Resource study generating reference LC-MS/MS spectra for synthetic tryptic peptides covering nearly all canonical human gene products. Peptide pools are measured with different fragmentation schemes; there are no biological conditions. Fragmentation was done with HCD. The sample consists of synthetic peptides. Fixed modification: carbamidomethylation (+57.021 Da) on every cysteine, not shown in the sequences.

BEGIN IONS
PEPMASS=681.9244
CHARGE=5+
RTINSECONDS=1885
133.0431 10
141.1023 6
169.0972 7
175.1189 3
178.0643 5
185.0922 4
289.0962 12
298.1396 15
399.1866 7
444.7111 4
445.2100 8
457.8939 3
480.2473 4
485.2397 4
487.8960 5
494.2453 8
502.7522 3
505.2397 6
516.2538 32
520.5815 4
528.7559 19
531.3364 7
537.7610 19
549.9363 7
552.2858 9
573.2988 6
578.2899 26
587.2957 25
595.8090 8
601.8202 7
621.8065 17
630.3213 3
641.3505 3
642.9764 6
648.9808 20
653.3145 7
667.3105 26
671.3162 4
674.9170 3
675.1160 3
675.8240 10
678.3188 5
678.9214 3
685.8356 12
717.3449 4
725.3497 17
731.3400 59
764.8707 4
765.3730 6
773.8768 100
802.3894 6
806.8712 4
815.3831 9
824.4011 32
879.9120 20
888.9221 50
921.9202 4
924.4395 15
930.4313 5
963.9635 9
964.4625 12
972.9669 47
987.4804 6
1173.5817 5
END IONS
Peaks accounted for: Imm-C(cam) (133.0431), internal PA-CO (141.1023), internal PA (169.0972), y1 (175.1189), internal PS (185.0922), internal CQ (289.0962), internal PAE (298.1396), internal PAET (399.1866), b8(2+) (444.7111), b12(3+) (445.2100), b9-H2O(2+) (485.2397), b13(3+) (487.8960), b9(2+) (494.2453), y8(2+) (502.7522), y13(3+) (516.2538), b10-H2O(2+) (528.7559), y4 (531.3364), b10(2+) (537.7610), y14(3+) (549.9363), y9(2+) (552.2858), b11-H2O(2+) (578.2899), b11(2+) (587.2957), y10(2+) (601.8202), b6 (641.3505), y17(3+) (648.9808), b12(2+) (667.3105), precursor-H2O(5+) (678.3188), y12(2+) (725.3497), b13(2+) (731.3400), y13-H2O(2+) (764.8707), y13-H2O(2+) iso1 (765.3730), y13(2+) (773.8768), b15-NH3(2+) (806.8712), b15(2+) (815.3831), y14(2+) (824.4011), b16(2+) (879.9120), y15(2+) (888.9221), b17-NH3(2+) (921.9202), y16(2+) (924.4395), b17(2+) (930.4313), y17-H2O(2+) (963.9635), y17-NH3(2+) (964.4625), y17(2+) (972.9669), b9 (987.4804), b11 (1173.5817)
Possible identities: {"GPVHLHCSVSVCQPAETPSCVVTCPDLSRR": "99%"}
Modified residues: only the fixed ones | Theoretical neutral mass: 3404.5846 Da | Bonds covered: 17 of 29 | Order not shown by the fragments: G1-H6, C7-S8, S19-C20, T23-D26, L27-R29